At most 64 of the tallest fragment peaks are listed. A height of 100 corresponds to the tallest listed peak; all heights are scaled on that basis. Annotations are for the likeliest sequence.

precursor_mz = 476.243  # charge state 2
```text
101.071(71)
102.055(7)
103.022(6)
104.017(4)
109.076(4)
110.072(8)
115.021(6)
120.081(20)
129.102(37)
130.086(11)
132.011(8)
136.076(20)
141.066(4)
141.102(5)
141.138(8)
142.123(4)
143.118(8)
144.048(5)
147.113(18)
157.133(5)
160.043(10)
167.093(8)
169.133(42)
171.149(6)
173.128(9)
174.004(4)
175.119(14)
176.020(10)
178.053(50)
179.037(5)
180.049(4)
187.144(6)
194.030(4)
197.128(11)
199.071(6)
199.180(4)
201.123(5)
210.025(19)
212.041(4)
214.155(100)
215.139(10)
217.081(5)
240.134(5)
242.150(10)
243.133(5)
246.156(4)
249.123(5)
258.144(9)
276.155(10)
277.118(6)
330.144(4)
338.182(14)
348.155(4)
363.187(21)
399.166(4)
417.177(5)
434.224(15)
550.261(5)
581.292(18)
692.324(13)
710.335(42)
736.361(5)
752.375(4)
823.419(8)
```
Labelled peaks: 147.113 [y1 +K], 276.155 [y2 +E], 363.187 [y3 +S], 434.224 [y4 +A], 581.292 [y5 +F], 710.335 [y6 +E], 823.419 [y7 +I], 242.150 [b2 +(cam)-AI], 129.102 [y1-H2O], 130.086 [y1-NH3], 258.144 [y2-H2O], 692.324 [y6-H2O], 101.071 [a1], 214.155 [a2], 199.071 [int(SE-H2O)], 215.139 [int(IE-CO)], 217.081 [int(SE)], 243.133 [int(IE)], 249.123 [int(EF-CO)], 277.118 [int(EF)], 330.144 [int(EFA-H2O)], 348.155 [int(EFA)], 102.055 [Imm-E], 120.081 [Imm-F]
Peptide call: (cam)-AIEFASEK
Assignment confidence: probable, 85%
Modifications: carbamidomethylation on the N-terminus
Calculated monoisotopic mass: 950.4709 Da
Neutral mass: 950.471 Da
Order not shown by the fragments: none

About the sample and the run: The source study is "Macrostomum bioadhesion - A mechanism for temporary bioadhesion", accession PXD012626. Sample from Macrostomum lignano. Recorded for this sample: strain: DV1; material: adhesive footprints. The protease here was trypsin. MS/MS on Q Exactive, fragmentation by HCD.